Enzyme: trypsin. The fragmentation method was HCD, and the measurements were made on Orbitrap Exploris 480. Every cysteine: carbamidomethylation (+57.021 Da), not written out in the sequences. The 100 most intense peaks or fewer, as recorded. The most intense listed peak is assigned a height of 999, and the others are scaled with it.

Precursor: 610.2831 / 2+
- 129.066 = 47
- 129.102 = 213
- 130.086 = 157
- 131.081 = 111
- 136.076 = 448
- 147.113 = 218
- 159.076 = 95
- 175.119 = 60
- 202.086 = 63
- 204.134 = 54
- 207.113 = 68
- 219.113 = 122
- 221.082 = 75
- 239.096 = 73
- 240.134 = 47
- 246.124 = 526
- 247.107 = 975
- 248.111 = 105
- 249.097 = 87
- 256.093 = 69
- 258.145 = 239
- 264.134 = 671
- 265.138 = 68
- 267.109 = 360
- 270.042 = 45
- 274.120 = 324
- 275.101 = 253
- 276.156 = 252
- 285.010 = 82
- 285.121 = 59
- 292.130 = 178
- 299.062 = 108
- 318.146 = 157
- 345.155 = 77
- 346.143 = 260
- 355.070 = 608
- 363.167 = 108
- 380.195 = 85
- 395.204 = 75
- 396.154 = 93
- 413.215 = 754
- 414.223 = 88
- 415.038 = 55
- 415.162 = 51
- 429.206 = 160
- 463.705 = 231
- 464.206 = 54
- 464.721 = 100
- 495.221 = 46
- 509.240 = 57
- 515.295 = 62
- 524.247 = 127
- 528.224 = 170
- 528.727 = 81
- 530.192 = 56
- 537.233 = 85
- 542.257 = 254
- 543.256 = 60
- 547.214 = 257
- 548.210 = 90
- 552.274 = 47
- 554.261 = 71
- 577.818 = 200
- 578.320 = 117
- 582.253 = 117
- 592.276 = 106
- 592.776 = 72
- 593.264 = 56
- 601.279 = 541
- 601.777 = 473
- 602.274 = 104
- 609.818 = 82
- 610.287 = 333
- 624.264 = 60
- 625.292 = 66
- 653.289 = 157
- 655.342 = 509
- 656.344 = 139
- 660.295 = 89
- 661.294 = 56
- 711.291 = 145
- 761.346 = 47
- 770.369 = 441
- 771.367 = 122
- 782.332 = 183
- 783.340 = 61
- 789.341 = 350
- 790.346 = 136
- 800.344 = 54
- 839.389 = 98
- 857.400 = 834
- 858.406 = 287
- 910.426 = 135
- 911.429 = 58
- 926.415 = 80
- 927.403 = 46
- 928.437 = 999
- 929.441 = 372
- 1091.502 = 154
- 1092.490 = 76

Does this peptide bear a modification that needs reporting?
No, nothing to report.

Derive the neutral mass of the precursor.
The value is 1218.552 Da, the product of (m/z − 1.00728) and 2.

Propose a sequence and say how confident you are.
QYASDLEHEK
Certainty: secure

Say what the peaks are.
- 928.437: y(8)
- 857.400: y(7)
- 413.215: y(3)
- 264.134: a(2)
- 601.279: p-H2O^2+
- 655.342: y(5)
- 601.777: p-H2O^2+ 13C
- 136.076: imm(Y)
- 770.369: y(6)
- 929.441: y(8) 13C
- 267.109: internal EH
- 789.341: b(7)-H2O
- 610.287: p^2+
- 274.120: b(2)-H2O
- 858.406: y(7) 13C
- 346.143: b(3)-NH3
- 547.214: b(5)-H2O
- 542.257: y(4)
- 275.101: b(2)-NH3
- 276.156: y(2)
- 258.145: y(2)-H2O
- 463.705: b(8)-H2O^2+
- 147.113: y(1)
- 129.102: y(1)-H2O
- 292.130: b(2)
- 528.224: b(9)-H2O^2+
- 429.206: y(7)^2+
- 130.086: y(1)-NH3
- 1091.502: y(9)
- 656.344: y(5) 13C
- 790.346: b(7)-H2O 13C
- 910.426: y(8)-H2O
- 524.247: y(4)-H2O
- 771.367: y(6) 13C
- 131.081: internal AS-CO
- 363.167: b(3)
- 602.274: p-H2O^2+ 13C2
- 464.721: y(8)^2+
- 839.389: y(7)-H2O
- 159.076: internal AS
- 396.154: internal EHE
- 660.295: b(6)-H2O
- 249.097: internal EH-H2O
- 380.195: internal LEH
- 537.233: b(9)^2+
- 528.727: b(9)-H2O^2+ 13C
- 345.155: b(3)-H2O
- 395.204: y(3)-H2O
- 265.138: a(2) 13C
- 543.256: y(4) 13C
- 911.429: y(8)-H2O 13C
- 509.240: internal LEHE
- 661.294: b(6)-H2O 13C
- 464.206: b(8)-H2O^2+ 13C
- 495.221: internal DLEH

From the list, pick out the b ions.
b2, b3 and b9.

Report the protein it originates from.
Counting factor associated protein D (A0A8R2HQW9), residues 274 to 283; the same sequence is also encoded elsewhere (other genes: 1).

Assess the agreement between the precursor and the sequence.
Against the calculated m/z of 610.2831, the error is 0.0 ppm.